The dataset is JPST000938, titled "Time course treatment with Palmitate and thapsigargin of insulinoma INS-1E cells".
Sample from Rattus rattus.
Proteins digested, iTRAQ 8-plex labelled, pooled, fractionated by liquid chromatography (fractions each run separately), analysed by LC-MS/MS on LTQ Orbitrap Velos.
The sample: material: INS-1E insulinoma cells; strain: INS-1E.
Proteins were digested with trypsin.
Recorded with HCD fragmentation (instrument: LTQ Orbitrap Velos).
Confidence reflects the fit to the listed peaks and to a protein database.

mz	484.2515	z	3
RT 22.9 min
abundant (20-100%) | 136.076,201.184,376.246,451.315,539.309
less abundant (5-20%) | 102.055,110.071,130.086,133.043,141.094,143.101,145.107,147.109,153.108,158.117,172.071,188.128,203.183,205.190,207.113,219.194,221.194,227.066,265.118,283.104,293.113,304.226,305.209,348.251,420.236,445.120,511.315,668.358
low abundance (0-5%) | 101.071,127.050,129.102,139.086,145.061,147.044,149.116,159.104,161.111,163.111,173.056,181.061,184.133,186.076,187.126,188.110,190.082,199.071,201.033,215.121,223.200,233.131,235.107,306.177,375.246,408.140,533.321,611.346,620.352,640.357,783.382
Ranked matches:
- (itraq8)-AYEDGC(cam)K(itraq8), 0.99
Mods: an iTRAQ 8-plex tag on the N-terminus, carbamidomethylation on C6 and an iTRAQ 8-plex tag on K7
Formula: C48[13C]14H99N15[15N]2O20S
Calculated mass: 1449.7383 Da
Precursor error: -3.9 ppm
Bond coverage: 6 of 6
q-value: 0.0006
Protein match: Stress-induced-phosphoprotein 1 (Stip1, O35814)
Position in protein: 57-63
Observed mass: 1449.733 Da
Annotated peaks:
ion	m/z
imm(E)	102.06
imm(C(cam))	133.04
imm(Y)	136.08
internal DG-CO	145.06
internal DG	173.06
internal YE-CO	265.12
internal YE	293.11
intact tag	305.21
y2++	306.18
a1+	348.25
b1+	376.25
internal YED	408.14
y1+	451.32
a2+	511.32
b2+	539.31
y2+	611.35
a3+	640.36
b3+	668.36
b4+	783.38